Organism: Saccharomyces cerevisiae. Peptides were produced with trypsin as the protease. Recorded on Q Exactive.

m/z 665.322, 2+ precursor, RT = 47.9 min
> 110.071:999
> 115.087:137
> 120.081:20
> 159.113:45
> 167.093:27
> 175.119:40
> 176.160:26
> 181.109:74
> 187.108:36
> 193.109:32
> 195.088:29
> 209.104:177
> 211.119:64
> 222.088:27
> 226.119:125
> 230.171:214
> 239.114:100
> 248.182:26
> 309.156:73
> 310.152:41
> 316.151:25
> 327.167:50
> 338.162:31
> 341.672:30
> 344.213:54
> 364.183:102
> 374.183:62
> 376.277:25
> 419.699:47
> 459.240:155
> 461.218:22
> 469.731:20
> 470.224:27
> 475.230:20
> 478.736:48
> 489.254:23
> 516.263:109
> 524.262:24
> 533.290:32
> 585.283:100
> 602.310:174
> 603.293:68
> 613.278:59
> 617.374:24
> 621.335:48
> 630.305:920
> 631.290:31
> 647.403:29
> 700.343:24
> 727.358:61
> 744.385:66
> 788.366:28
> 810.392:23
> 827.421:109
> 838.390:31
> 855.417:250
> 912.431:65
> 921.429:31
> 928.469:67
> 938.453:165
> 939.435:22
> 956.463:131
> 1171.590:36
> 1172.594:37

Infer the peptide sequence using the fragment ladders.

The precursor ion at m/z 665.322 carries charge 2+, so its neutral mass is 1328.629 Da.

y series, read from the C-terminus, beginning at water plus a proton (19.018):
y? 374.183: +355.165 = an unresolved gap
y? 475.230: +101.047 = T
y? 603.293: +128.063 = Q
y? 700.343: +97.050 = P
Difference between MH+ and the last y ion: 629.29 = an unresolved gap

The b ladder begins at 1.007 (a proton) and is read from the N-terminus:
b1 344.213: +343.206 = N with the terminal +229.16
b2 459.240: +115.027 = D
b3 516.263: +57.023 = G
b4 630.305: +114.042 = N
b5 727.358: +97.053 = P
b6 855.417: +128.059 = Q
b7 956.463: +101.046 = T
Delta mass, final b ion to full peptide (MH+ minus water): 355.16 = an unresolved gap

Putting the steps together: [+229.1629]-NDGNPQT<gap 355.165>. This is not a full sequence.

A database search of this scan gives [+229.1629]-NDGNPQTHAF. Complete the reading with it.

Gap 355.165 -> HAF (355.164)
The whole peptide comes to 1328.631 Da, against 1328.629 measured.

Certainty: 99%
Assignments: immonium H = 110.071 | b_4 = 630.305 | b_6 = 855.417 | tag ion = 230.171 | int HA = 209.104 | a_4 = 602.310 | b_7-18 = 938.453 | b_2 = 459.240 | b_7 = 956.463 | int PQ = 226.119 | a_6 = 827.421 | b_3 = 516.263 | int TH = 239.114 | y_5-18 = 585.283 | int HA-28 = 181.109 | int PQT-18 = 309.156 | y_5 = 603.293 | a_7 = 928.469 | int TH-28 = 211.119 | y_3 = 374.183 | b_5 = 727.358 | b_4-17 = 613.278 | b_1 = 344.213 | int PQT = 327.167 | int THA = 310.152 | b_6-17 = 838.390 | y_6-18^2 = 341.672 | y_6 = 700.343 | b_7-17 = 939.435 | y_4 = 475.230 | immonium F = 120.081